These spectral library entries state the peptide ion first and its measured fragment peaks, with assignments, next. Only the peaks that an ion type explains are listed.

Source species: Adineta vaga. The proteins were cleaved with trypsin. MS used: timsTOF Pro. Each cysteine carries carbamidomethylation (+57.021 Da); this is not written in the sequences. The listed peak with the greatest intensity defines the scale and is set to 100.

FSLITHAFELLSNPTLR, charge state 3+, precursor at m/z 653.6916
217.098 9 b2-H2O
330.183 6 b3-H2O
468.299 5 y4-H2O
486.304 67 y4
523.769 7 b9^2
580.308 6 b10^2
600.347 27 y5
670.350 5 y6-NH3
680.368 6 b12^2
687.379 100 y6
699.381 5 b6
770.416 7 b7
783.439 9 y7-NH3
800.464 26 y7
862.994 7 y15^2
863.492 12 y15^2 isotope
899.460 6 b8-H2O
913.551 16 y8
917.485 10 b8
1046.538 10 b9
1159.621 16 b10
1189.650 7 y10
Match confidence: very high